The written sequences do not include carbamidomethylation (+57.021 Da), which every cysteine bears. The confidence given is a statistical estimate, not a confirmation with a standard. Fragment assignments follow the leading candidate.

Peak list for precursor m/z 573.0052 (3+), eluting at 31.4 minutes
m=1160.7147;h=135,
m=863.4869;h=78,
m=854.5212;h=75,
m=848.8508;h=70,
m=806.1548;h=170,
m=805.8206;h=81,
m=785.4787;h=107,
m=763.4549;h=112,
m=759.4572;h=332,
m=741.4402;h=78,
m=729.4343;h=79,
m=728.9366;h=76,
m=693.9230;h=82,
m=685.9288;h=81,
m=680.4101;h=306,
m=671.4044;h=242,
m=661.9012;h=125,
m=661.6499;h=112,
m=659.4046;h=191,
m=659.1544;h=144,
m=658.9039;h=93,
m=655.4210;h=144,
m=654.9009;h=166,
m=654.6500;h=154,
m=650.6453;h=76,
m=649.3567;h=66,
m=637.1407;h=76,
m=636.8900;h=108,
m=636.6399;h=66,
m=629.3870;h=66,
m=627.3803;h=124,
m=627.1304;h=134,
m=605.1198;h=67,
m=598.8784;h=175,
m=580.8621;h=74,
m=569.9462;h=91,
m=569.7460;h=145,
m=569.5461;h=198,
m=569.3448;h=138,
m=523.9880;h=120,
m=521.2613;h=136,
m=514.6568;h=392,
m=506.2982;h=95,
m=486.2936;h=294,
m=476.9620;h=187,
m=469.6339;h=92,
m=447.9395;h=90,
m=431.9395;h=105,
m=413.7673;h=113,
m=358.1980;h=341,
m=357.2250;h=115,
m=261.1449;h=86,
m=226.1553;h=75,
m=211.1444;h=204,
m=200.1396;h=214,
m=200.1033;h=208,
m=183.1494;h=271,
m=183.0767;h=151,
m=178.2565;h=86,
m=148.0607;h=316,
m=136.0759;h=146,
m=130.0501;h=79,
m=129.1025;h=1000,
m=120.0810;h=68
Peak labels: y3+ 358.1980, y13++ 759.4572, y1+ 148.0607, b12++ 680.4101, b12-H2O++ 671.4044, b2+ 200.1033, b11++ 598.8784, b2-NH3+ 183.0767, Imm-Y 136.0759, y4+ 521.2613, b14++ 785.4787, int. TLKY 506.2982, y2+ 261.1449, y1-H2O+ 130.0501, b13++ isotope 729.4343, b7+ 741.4402, y7+ 863.4869, b13++ 728.9366, b8+ 854.5212, y5+ 649.3567
Putative peptide: AQSKRGILTLKYPIE
Reliability: near certain, 99%
Molecular formula: C78H133N21O22
Calculated monoisotopic mass: 1715.9934 Da
Matched intensity: 32%
Observed mass: 1715.994 Da
Residues whose order the peaks leave open: A1-Q2, S3-I7, T9-L10

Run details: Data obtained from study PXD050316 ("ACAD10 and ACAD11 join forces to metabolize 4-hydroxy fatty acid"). Taxon: Homo sapiens. The study examines how ACAD10 and ACAD11 metabolize 4-hydroxy fatty acids and how ACAD10 is internally cleaved during maturation. This dataset contains proteomic analysis of HA-tagged ACAD10 pulled down from HepG2 cells, used to map the internal cleavage site of ACAD10 by searching with trypsin or GluC (semi-specific) digestion settings. Sample conditions: material: cell lysate affinity pull-down; extract: anti-HA pull-down. The proteins underwent Glu-C digestion. Instrument = Orbitrap Fusion Lumos; fragmentation = HCD.